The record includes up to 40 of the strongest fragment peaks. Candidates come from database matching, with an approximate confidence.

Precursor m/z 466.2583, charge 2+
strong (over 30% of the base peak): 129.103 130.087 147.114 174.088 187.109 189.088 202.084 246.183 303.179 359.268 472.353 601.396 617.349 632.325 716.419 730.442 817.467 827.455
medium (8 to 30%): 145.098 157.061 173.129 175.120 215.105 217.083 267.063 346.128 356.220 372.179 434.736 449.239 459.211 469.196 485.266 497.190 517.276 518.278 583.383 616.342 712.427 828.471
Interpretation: NSEELLVK (0.99)
PTMs: none
Chemical formula: C40H70N10O15
Calculated mass: 930.5022 Da
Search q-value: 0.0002
Order taken from the database: none
Fragment ions:
129.103 y(1)-H2O
130.087 y(1)-NH3
147.114 y(1)
174.088 a(2)
189.088 int. SE-CO
202.084 b(2)
217.083 int. SE
246.183 y(2)
346.128 int. SEE
356.220 int. ELL
359.268 y(3)
372.179 int. EEL
459.211 int. SEEL
472.353 y(4)
485.266 int. EELL
583.383 y(5)-H2O
601.396 y(5)
712.427 y(6)-H2O
730.442 y(6)
817.467 y(7)

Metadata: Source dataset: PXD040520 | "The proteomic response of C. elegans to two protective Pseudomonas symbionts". The biological material was derived from Caenorhabditis elegans. The study asks how two protective Pseudomonas isolates from the natural C. elegans microbiota change the host proteome. Wild-type worms were raised on peptone-free medium plates with lawns of P. lurida MYb11, P. fluorescens MYb115 or the control E. coli OP50, and were harvested as young adults, with four biological replicates per diet. Conditions of this sample: material: whole body; genotype: wild type; treatment: Pseudomonas lurida MYb11; time: 12 h post L4 (young adult); medium: peptone-free medium plates. Cleavage enzyme: trypsin. These are HCD spectra acquired on Orbitrap Fusion Lumos.